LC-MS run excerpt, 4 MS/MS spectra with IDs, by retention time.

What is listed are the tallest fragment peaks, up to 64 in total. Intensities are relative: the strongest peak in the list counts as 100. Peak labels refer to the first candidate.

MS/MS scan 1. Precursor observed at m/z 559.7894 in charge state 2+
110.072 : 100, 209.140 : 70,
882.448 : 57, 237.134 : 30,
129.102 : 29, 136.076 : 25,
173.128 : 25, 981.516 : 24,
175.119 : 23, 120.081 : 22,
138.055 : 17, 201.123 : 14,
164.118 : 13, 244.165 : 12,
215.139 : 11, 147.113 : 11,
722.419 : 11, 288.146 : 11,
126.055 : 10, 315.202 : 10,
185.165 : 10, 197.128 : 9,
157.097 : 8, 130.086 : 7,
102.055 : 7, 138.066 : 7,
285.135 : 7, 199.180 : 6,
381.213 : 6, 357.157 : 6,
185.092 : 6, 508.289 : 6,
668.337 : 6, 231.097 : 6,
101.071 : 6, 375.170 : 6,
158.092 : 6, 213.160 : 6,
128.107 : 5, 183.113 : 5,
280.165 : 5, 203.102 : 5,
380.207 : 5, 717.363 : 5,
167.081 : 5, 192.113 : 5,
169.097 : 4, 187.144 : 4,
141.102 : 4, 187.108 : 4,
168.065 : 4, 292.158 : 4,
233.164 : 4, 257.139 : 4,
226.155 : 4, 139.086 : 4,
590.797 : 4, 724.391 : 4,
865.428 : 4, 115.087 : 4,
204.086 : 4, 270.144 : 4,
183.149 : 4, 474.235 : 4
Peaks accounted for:
y1+: 175.119
y4+: 508.289
y6+: 722.419
y7+: 882.448
y8+: 981.516
b2+: 237.134
y1-NH3+: 158.092
y7-NH3+: 865.428
a2+: 209.140
internal-VS-H2O: 169.097
internal-IV-CO: 185.165
internal-VS: 187.108
internal-TI-CO: 187.144
internal-TI-H2O: 197.128
internal-IV: 213.160
internal-TI: 215.139
internal-C[+57.0215]TI-H2O: 357.157
internal-C[+57.0215]TI: 375.170
internal-VC[+57.0215]TI: 474.235
Imm-H: 110.072
Imm-F: 120.081
Shortlist:
  HVC[+57.0215]TIVSFR	good, 90%
Neutral mass: 1117.564 Da
Stretches of unproven order: T4-I5, V6-F8

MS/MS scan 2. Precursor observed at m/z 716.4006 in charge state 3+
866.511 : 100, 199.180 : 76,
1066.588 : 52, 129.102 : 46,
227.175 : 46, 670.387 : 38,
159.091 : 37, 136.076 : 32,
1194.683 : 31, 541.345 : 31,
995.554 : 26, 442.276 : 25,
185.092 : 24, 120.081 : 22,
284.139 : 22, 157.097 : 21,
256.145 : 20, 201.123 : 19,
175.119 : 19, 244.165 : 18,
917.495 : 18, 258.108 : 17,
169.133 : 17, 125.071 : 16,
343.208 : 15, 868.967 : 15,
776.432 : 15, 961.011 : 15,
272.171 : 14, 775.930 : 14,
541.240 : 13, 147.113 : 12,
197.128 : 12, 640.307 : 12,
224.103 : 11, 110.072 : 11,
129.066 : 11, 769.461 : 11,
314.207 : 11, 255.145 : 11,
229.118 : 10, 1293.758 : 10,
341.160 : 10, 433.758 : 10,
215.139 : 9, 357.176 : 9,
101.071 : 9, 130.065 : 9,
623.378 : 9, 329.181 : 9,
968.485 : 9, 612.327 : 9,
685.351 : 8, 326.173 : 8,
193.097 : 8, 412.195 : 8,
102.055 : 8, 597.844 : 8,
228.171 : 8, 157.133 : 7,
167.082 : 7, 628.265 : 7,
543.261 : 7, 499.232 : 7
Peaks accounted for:
y1+: 175.119
y2+: 272.171
y3+: 343.208
y4+: 442.276
y5+: 541.345
y6+: 670.387
y7+: 769.461
y8+: 866.511
y8++: 433.758
y9+: 995.554
y10+: 1066.588
y11+: 1194.683
y11++: 597.844
y12+: 1293.758
y15++: 775.930
y16++: 868.967
y17++: 917.495
y18++: 961.011
b2+: 227.175
b3+: 314.207
y2-NH3+: 255.145
a2+: 199.180
internal-GA-CO: 101.071
internal-GA: 129.066
internal-SP-CO: 157.097
internal-SP-H2O: 167.082
internal-PV-CO: 169.133
internal-SP: 185.092
internal-PV: 197.128
internal-LS: 201.123
internal-VK: 228.171
internal-EV: 229.118
internal-PW-CO: 256.145
internal-GAE: 258.108
internal-PW: 284.139
internal-EPV: 326.173
internal-KAE: 329.181
internal-PWG: 341.160
internal-GAEV: 357.176
internal-PWGA: 412.195
internal-PWGAE: 541.240
internal-PWGAEV: 640.307
Imm-E: 102.055
Imm-W: 159.091
y15++ isotope: 776.432
Shortlist:
  ILSPWGAEVKAEPVEVVAPR	firm, 99%
Neutral mass: 2146.180 Da
Stretches of unproven order: G6-E8

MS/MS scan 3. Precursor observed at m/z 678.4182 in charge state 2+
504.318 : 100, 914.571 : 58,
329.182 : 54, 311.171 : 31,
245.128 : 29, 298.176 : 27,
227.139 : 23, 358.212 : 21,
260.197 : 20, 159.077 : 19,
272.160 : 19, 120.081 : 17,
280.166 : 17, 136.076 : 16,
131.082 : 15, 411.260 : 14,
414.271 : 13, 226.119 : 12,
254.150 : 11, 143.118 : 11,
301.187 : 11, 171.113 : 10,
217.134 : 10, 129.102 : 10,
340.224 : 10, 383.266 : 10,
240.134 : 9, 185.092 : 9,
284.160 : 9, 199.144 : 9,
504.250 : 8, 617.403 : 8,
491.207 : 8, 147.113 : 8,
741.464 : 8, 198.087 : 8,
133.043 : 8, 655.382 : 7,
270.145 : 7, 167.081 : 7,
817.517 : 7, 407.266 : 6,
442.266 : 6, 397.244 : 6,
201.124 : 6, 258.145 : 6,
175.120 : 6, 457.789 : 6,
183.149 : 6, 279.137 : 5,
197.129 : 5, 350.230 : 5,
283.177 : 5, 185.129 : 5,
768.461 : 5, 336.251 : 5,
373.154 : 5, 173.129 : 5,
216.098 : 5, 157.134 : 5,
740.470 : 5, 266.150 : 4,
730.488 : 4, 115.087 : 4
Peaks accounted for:
y1+: 147.113
y2+: 260.197
y3+: 407.266
y4+: 504.318
y5+: 617.403
y6+: 730.488
y7+: 817.517
y8+: 914.571
y8++: 457.789
b2+: 159.077
b3+: 272.160
b4+: 329.182
b5+: 442.266
y1-H2O+: 129.102
b3-H2O+: 254.150
b4-H2O+: 311.171
a2+: 131.082
a4+: 301.187
a5+: 414.271
internal-LG-CO: 143.118
internal-AL-CO: 157.134
internal-PS-H2O: 167.081
internal-LG: 171.113
internal-SL-CO: 173.129
internal-PS: 185.092
internal-AL: 185.129
internal-SL: 201.124
internal-PF-CO: 217.134
internal-PF: 245.128
internal-IPS-H2O: 280.166
internal-IPS: 298.176
internal-LPF: 358.212
internal-IPSL: 411.260
internal-PSLLPF: 655.382
Imm-F: 120.081
Shortlist:
  SALGIPSLLPFLK	firm, 99%
Neutral mass: 1354.822 Da
Stretches of unproven order: S1-A2

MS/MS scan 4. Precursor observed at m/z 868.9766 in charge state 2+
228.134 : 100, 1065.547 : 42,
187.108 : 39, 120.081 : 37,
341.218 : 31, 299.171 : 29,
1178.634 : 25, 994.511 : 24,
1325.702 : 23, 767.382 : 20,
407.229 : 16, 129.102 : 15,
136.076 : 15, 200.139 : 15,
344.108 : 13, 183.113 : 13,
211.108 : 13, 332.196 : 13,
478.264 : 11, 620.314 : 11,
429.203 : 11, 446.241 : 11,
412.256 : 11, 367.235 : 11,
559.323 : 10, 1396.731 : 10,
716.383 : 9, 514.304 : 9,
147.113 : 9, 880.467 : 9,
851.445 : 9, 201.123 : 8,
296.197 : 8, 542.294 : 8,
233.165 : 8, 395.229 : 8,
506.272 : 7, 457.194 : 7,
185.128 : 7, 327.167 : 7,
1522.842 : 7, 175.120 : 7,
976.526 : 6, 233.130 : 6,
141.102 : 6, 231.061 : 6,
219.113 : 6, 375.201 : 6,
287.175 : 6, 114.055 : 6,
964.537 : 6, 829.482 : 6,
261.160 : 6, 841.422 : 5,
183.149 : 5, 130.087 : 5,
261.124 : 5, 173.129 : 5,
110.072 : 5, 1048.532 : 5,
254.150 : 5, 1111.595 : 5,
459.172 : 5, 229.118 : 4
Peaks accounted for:
y2+: 187.108
y4+: 506.272
y5+: 620.314
y6+: 767.382
y7+: 880.467
y8+: 994.511
y9+: 1065.547
y10+: 1178.634
y11+: 1325.702
y12+: 1396.731
b2+: 228.134
b3+: 341.218
b4+: 412.256
b5+: 559.323
b2-NH3+: 211.108
b4-NH3+: 395.229
b5-NH3+: 542.294
a2+: 200.139
internal-LA: 185.128
internal-AF: 219.113
internal-YP-CO: 233.130
internal-FI-CO: 233.165
internal-YP: 261.124
internal-FI: 261.160
internal-NLA: 299.171
internal-LAF: 332.196
internal-NLF: 375.201
internal-NLAF: 446.241
Imm-F: 120.081
Imm-Y: 136.076
Shortlist:
  LNLAFIANLFNRYPA	firm, 99%
Neutral mass: 1735.939 Da
Stretches of unproven order: L1-N2, R12-Y13, P14-A15

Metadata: This one is from Homo sapiens. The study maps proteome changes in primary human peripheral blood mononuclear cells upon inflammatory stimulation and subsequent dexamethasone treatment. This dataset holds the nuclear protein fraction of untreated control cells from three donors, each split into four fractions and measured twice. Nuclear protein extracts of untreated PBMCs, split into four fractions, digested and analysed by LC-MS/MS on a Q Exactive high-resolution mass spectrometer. The sample: material: peripheral blood mononuclear cells; treatment: untreated control; extract: nuclear proteins; method: Q Exactive LC-MS/MS. Dissociation method: HCD.